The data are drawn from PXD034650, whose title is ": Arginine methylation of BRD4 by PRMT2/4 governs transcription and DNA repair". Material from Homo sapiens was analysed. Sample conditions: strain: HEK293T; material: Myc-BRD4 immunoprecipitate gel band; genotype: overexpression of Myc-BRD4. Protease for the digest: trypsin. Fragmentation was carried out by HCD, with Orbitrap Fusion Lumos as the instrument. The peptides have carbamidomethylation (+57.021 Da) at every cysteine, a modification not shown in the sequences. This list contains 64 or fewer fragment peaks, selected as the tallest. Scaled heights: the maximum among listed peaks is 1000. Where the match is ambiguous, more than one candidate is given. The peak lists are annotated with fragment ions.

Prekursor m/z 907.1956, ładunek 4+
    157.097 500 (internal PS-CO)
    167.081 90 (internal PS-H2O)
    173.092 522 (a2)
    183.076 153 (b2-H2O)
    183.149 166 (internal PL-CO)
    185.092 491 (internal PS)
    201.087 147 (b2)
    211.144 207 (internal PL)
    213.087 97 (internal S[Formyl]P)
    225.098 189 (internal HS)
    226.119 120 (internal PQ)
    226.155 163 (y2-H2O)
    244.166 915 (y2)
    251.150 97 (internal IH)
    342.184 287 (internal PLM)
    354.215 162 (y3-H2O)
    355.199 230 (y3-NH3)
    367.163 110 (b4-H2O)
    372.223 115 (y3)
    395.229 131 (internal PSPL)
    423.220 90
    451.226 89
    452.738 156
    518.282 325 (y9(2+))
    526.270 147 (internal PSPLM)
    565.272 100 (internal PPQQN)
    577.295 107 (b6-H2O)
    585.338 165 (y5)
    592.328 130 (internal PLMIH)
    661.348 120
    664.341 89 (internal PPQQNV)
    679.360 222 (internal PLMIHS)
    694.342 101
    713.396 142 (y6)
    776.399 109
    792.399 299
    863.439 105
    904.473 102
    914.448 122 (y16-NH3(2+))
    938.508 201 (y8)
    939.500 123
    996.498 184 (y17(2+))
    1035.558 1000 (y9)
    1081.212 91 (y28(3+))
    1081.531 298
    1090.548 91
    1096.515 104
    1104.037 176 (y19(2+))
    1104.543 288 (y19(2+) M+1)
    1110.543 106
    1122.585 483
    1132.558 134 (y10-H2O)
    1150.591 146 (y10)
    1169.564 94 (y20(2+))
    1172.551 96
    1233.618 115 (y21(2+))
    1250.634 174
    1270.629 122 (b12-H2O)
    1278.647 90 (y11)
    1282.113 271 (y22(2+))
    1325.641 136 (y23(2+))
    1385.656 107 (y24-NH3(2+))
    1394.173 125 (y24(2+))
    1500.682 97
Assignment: EAPSPLMIHSPQMSQFQSLTHQS[Formyl]PPQQNVQPK [0.30] or EAPSPLMIHSPQMSQFQS[Formyl]LTHQSPPQQNVQPK [0.30] or EAPSPLMIHSPQMSQFQSLT[Formyl]HQSPPQQNVQPK [0.20]
The doubt is over which residue is modified.
Source protein: Bromodomain-containing protein 4 (BRD4, O60885)
Position in protein: 1061-1092
Species: Homo sapiens